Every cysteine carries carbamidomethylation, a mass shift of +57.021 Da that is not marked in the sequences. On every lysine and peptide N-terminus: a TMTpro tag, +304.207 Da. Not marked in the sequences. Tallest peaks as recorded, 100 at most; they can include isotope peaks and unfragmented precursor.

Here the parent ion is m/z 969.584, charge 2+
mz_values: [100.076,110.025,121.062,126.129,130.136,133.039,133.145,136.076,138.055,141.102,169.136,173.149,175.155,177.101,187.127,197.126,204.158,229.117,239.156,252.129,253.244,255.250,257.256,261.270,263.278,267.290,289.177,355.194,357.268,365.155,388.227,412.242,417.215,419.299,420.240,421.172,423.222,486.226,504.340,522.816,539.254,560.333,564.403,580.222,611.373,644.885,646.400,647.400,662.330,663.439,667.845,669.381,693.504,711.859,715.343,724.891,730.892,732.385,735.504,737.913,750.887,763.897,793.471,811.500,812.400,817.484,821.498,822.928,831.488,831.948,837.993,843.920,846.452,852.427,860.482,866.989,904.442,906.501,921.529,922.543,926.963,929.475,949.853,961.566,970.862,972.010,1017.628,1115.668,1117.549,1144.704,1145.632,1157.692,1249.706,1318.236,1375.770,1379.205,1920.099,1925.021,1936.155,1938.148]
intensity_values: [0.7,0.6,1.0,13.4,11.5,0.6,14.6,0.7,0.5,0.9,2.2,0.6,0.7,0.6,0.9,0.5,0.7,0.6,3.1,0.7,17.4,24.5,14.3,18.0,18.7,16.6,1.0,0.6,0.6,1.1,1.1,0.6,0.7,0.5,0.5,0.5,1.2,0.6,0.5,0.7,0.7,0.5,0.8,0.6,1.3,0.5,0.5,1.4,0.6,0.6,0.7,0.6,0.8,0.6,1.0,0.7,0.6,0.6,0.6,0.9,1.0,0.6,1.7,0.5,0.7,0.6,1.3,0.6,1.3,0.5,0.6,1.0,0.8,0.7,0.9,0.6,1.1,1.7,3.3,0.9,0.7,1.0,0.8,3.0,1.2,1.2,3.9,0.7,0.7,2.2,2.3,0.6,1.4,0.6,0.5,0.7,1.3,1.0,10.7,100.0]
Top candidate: DLLFQPVEQLK (probable)
Elemental formula: C78[13C]14H150N16[15N]4O24; Calculated monoisotopic mass: 1937.1483 Da; Explained intensity: 44%; Order not fixed by the main ion series: P6-V7, E8-Q9, L10-K11
Annotation: 564.403 is y2, 821.498 is y4, 1017.628 is y6, 420.240 is b1, 646.400 is b3, 793.471 is b4, 921.529 is b5, 1938.148 is parent, 126.129 is reporter ion, 130.136 is reporter ion, 133.145 is reporter ion

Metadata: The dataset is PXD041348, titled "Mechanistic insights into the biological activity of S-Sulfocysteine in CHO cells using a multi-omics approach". Organism: Cricetulus griseus. The peptides come from proteins digested with trypsin. What were the spectra measured on? timsTOF Pro.